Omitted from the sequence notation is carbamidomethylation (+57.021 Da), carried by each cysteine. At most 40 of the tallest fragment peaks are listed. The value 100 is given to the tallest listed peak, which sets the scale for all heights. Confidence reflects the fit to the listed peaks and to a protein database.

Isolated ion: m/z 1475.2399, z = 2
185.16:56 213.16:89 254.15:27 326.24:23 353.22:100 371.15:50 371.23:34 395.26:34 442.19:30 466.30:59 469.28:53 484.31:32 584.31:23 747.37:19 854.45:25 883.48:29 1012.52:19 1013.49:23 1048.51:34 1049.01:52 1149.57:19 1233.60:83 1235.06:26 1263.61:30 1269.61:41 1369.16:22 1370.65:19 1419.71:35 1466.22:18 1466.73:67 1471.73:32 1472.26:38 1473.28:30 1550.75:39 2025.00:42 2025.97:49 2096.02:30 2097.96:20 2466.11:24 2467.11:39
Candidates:
- VIISAPSADAPMFVMGVNH[+15.9949]EKYDNSLK (0.80)
- VIISAPSADAPMFVM[+15.9949]GVNHEKYDNSLK (0.05)
The doubt is over which residue is modified.
Protein: Glyceraldehyde-3-phosphate dehydrogenase (GAPDH, P04406)
Taxon: Homo sapiens
Peak annotations, taking the likeliest candidate: [(185.16, "a2"), (213.16, "b2"), (326.24, "b3"), (395.26, "b4-H2O"), (466.30, "b5-H2O"), (484.31, "b5"), (854.45, "b9"), (1048.51, "y18^2"), (1049.01, "y18^2+i"), (1149.57, "y9"), (1233.60, "y22^2"), (1263.61, "y10"), (1369.16, "y25^2"), (1419.71, "y12"), (1466.22, "precursor-H2O^2"), (1466.73, "precursor-NH3^2"), (1550.75, "y13"), (2025.00, "y17"), (2096.02, "y18"), (2466.11, "y22"), (2467.11, "y22+i")]

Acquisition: Species: Homo sapiens. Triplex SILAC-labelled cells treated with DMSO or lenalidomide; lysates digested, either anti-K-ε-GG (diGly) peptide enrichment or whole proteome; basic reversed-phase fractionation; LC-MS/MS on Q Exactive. The proteins had been digested by trypsin. Dissociation method: HCD.